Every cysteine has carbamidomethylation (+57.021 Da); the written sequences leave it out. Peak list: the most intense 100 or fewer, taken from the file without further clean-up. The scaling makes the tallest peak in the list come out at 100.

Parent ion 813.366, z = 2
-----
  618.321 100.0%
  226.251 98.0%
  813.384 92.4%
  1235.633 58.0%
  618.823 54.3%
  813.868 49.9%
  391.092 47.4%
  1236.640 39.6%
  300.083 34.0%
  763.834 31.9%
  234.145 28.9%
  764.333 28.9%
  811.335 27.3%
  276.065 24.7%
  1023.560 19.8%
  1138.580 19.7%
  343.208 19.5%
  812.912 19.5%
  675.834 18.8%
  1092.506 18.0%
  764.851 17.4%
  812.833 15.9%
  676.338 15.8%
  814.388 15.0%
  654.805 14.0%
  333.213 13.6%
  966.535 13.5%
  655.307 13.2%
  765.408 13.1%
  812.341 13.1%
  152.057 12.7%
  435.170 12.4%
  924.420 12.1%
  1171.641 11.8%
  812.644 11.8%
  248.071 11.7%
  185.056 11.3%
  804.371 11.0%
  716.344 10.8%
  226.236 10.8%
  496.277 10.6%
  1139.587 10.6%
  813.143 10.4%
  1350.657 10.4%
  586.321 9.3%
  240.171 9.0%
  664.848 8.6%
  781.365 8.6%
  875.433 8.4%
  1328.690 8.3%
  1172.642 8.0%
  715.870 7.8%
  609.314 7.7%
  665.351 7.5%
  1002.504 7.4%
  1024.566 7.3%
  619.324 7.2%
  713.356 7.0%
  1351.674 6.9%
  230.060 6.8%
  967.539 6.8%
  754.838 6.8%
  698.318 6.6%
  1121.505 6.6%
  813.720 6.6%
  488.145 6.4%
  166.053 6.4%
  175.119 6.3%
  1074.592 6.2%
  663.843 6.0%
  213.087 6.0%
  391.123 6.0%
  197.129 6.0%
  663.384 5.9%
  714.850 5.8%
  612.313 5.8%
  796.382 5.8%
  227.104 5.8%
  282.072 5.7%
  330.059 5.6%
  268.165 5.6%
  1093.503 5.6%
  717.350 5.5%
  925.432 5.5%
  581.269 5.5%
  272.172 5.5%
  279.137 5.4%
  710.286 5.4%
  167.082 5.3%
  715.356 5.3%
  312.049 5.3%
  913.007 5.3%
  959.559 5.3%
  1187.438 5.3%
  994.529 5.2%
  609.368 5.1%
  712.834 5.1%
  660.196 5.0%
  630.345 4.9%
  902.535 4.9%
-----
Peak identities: 234.145 (y2+ +SK) | 333.213 (y3+ +V) | 496.277 (y4+ +Y) | 966.535 (y8+) | 1023.560 (y9+ +G) | 1138.580 (y10+ +D) | 1235.633 (y11+ +P) | 618.321 (y11++) | 1350.657 (y12+ +D) | 675.834 (y12++) | 276.065 (b2+ +N[+0.9840]C) | 391.092 (b3+ +D) | 488.145 (b4+ +P) | 660.196 (b6+ +DG) | 902.535 (y8-CH4SO+) | 959.559 (y9-CH4SO+) | 1171.641 (y11-CH4SO+) | 586.321 (y11-CH4SO++) | 609.314 (y11-H2O++) | 248.071 (a2+) | 781.365 (p-CH4SO++) | 268.165 (int(GPL)) | 618.823 (y11++ isotope) | 619.324 (y11++ 2nd isotope) | 676.338 (y12++ isotope) | 967.539 (y8+ isotope) | 1024.566 (y9+ isotope) | 1139.587 (y10+ isotope) | 1172.642 (y11-CH4SO+ isotope) | 1236.640 (y11+ isotope)
Proposed sequence: N[+0.9840]CDPDGPLM[+15.9949]LYVSK, probability 99%
Molecular formula: C69H108N16O25S2 | Theoretical neutral mass: 1624.7113 Da | Backbone bonds with an ion: 8 of 13 | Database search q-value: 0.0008 | Observed mass: 1624.717 Da | Stretches of unproven order: N1-C2, P7-L10, S13-K14

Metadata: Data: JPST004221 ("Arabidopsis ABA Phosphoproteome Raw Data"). This one is from Arabidopsis thaliana. Sample conditions: strain: Col-0; genotype: wild type; material: root; treatment: abscisic acid (ABA); dose: 50 µM; time: 0 min; extract: phosphopeptide enrichment (HAMMOC). Protease used: trypsin. Spectra from Q Exactive, fragmentation method HCD.